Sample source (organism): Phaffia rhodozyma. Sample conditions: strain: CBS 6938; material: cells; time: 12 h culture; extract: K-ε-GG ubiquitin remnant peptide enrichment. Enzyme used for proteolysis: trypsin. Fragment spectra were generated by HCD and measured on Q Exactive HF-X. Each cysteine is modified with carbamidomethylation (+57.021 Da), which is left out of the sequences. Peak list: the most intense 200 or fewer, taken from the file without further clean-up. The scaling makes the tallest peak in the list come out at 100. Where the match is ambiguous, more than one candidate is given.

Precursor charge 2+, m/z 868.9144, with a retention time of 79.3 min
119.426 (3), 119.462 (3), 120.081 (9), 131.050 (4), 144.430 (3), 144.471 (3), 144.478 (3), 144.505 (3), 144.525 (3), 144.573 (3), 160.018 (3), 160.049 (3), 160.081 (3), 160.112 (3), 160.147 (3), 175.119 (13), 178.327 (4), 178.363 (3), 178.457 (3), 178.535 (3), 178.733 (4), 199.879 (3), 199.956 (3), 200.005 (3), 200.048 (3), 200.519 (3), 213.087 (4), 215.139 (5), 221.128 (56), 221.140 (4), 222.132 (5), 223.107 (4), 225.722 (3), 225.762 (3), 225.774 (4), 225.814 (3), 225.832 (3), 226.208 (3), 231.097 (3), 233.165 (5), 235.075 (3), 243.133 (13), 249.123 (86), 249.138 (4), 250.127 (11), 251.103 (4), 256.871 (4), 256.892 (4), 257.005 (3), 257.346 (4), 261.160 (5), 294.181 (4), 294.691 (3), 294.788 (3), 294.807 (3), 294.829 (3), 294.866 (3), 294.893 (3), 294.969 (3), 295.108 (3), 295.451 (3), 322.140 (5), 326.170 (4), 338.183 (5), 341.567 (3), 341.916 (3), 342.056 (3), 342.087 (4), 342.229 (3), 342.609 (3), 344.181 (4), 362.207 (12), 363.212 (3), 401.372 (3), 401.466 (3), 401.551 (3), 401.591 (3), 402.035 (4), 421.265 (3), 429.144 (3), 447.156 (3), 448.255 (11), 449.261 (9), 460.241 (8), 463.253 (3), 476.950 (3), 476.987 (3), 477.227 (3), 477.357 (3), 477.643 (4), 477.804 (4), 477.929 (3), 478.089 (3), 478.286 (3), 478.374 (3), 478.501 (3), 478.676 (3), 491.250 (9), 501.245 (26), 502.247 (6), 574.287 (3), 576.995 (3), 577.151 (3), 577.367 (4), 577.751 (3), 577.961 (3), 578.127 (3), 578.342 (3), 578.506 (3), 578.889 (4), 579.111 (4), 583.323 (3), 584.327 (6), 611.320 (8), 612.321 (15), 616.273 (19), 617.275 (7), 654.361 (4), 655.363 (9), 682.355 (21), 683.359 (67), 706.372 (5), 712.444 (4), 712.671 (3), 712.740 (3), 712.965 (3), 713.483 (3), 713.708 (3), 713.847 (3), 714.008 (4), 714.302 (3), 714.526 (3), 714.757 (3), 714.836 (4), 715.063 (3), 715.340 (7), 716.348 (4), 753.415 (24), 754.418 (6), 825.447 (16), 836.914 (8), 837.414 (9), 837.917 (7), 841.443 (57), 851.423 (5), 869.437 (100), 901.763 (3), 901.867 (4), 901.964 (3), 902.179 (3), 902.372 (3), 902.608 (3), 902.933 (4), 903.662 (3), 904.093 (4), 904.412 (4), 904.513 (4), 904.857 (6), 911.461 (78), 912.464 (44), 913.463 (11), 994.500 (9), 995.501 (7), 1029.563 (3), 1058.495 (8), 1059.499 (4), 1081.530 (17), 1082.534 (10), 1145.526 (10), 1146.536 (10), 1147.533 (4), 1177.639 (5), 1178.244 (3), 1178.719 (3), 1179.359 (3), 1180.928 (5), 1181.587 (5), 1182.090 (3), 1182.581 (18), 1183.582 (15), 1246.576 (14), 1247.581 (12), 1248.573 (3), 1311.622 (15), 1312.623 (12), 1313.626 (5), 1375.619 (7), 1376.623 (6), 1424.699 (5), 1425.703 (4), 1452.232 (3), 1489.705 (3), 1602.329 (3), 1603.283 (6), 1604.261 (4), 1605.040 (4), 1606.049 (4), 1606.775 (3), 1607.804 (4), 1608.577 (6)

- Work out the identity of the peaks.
  y1 +R = 175.119 | y2 +Y = 338.183 | y3 +Y = 501.245 | y4 +D = 616.273 | y5 +V = 715.340 | y7 +PV = 911.461 | y8 +M(ox) = 1058.495 | y9 +S = 1145.526 | y10 +T = 1246.576 | y11 +E = 1375.619 | b2 +TF = 249.123 | b3 +I = 362.207 | b4 +E = 491.250 | y8-CH4SO = 994.500 | y9-CH4SO = 1081.530 | y10-CH4SO = 1182.581 | y11-CH4SO = 1311.622 | y12-CH4SO = 1424.699 | b5-H2O = 574.287 | a2 = 221.128 | a4 = 463.253 | parent-CH4SO++ = 836.914 | internal-IET-H2O = 326.170 | internal-IET = 344.181 | immonium F = 120.081 | a2 isotope = 222.132 | b2 isotope = 250.127 | b3 isotope = 363.212 | y3 isotope = 502.247 | y4 isotope = 617.275 | y5 isotope = 716.348 | parent-CH4SO++ isotope = 837.414 | parent-CH4SO++ 2nd isotope = 837.917 | y7 isotope = 912.464 | y7 2nd isotope = 913.463 | y8-CH4SO isotope = 995.501 | y8 isotope = 1059.499 | y9-CH4SO isotope = 1082.534 | y9 isotope = 1146.536 | y9 2nd isotope = 1147.533 | y10-CH4SO isotope = 1183.582 | y10 isotope = 1247.581 | y11-CH4SO isotope = 1312.623 | y11-CH4SO 2nd isotope = 1313.626 | y11 isotope = 1376.623 | y12-CH4SO isotope = 1425.703

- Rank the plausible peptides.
  TFIETSM(ox)PVVDYYR [0.99]
Probable second peptide in the scan: SYAATDVYLPPVPTDK, 2+, precursor 868.94. Ions: b2 = 251.103 | b3 = 322.140 | y4 = 460.241 | y7 = 753.415 | y9 = 1029.563